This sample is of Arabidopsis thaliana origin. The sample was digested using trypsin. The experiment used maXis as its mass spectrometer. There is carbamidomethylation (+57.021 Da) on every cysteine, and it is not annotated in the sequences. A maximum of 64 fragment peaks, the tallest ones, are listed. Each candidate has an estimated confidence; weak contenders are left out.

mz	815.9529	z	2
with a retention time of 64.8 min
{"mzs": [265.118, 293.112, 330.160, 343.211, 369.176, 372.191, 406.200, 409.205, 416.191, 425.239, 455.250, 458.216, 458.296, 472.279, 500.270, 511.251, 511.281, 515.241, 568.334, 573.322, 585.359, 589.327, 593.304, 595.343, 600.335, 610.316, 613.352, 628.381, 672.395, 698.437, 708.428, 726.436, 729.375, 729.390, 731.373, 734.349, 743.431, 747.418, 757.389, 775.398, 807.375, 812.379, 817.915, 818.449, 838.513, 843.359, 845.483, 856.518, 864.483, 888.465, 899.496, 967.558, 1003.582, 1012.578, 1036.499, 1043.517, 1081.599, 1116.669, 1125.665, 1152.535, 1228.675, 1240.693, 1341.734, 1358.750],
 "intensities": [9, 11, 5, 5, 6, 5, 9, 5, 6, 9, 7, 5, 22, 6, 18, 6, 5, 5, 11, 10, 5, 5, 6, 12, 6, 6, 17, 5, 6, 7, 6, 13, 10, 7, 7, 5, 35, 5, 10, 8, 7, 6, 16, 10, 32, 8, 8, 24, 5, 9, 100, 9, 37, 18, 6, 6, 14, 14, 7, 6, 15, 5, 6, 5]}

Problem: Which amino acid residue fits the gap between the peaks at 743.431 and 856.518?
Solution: A difference of 113.087 is observed; it matches leucine or isoleucine (L/I), residue mass 113.084.

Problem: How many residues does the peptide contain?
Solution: Length: 15 residues.

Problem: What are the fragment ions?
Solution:
mz,ion
369.176,b4-H2O
425.239,int. VDPL
458.296,y4
515.241,b5
573.322,y5
610.316,b6-H2O
672.395,y6
743.431,y7
757.389,b7-H2O
775.398,b7
838.513,y8-H2O
856.518,y8
1003.582,y9
1116.669,y10
1341.734,y12-H2O

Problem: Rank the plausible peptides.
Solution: LGTDQLFIAVDPLTK (0.99)

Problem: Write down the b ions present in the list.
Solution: b5 and b7.

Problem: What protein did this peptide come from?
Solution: Translation initiation factor eIF2B subunit epsilon (At2g34970, O64760), residues 183 to 197; the same sequence is also encoded elsewhere (other genes: 2).

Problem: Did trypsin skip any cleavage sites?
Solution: None.